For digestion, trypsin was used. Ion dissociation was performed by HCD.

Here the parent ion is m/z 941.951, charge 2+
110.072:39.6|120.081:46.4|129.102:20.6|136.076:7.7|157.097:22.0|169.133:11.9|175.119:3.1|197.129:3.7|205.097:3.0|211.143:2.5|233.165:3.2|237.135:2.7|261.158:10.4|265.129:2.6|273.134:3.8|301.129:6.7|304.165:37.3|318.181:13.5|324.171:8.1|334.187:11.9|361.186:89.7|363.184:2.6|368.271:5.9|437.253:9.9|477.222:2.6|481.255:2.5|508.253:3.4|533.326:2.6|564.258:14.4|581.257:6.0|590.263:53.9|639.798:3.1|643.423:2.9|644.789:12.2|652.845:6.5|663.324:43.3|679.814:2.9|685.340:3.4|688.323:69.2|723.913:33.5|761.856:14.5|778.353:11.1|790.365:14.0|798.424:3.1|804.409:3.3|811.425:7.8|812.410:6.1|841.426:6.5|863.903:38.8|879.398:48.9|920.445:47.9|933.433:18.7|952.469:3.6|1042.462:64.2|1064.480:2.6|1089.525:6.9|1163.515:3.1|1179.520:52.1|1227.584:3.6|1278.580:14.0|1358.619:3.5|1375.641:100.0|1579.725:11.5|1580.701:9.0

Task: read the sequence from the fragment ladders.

The precursor's neutral mass is 1881.887 Da, given m/z 941.951 and charge 2+.

For the y series, read from the C-terminus and start from water plus a proton (19.018):
y1 175.119: +156.101 = R
y3 363.184: +188.065 = possibly G + M, or S + T (order not shown)
y4 477.222: +114.038 = N
y5 564.258: +87.036 = S
y6 663.324: +99.066 = V
y7 778.353: +115.029 = D
y8 879.398: +101.045 = T
y9 1042.462: +163.064 = Y
y10 1179.520: +137.058 = H
y11 1278.580: +99.060 = V
y12 1375.641: +97.061 = P
y14 1579.725: +204.084 = possibly F + G (order not shown)
The whole peptide (MH+) lies 303.17 above the last y ion, matching possibly F + R (order not shown)

Start at 1.007 (a proton) and follow the b series from the N-terminus:
b 157.097: +156.090 = possibly R, or G + V (order not shown)
b 304.165: +147.068 = F
b 361.186: +57.021 = G
b 508.253: +147.067 = F
b 841.426: +333.173 = unidentified residues

What the steps support is {156.090}FGFPVHYTDVSN{188.065}R; they leave the rest open.

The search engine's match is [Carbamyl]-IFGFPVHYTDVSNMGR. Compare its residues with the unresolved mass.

156.090: [Carbamyl]-I, 156.090 by calculation
188.065: MG, 188.062 by calculation
The whole peptide comes to 1881.883 Da, against 1881.887 measured.

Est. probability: 0.99
Ion assignments: y1+ = 175.119, y3+ = 363.184, y4+ = 477.222, y5+ = 564.258, y6+ = 663.324, y7+ = 778.353, y8+ = 879.398, y9+ = 1042.462, y10+ = 1179.520, y10++ = 590.263, y11+ = 1278.580, y11++ = 639.798, y12+ = 1375.641, y12++ = 688.323, y13++ = 761.856, y14+ = 1579.725, y14++ = 790.365, y15++ = 863.903, b1+ = 157.097, b2+ = 304.165, b3+ = 361.186, b4+ = 508.253, b7+ = 841.426, y10-H2O++ = 581.257, y12-NH3+ = 1358.619, y12-NH3++ = 679.814, a1+ = 129.102, precursor-NH3++ = 933.433, internal-PV-CO = 169.133, internal-PV = 197.129, internal-FG = 205.097, internal-VH = 237.135, internal-HY-CO = 273.134, internal-HY = 301.129, internal-PVH = 334.187, internal-FPVH = 481.255, imm(H) = 110.072, imm(F) = 120.081, imm(Y) = 136.076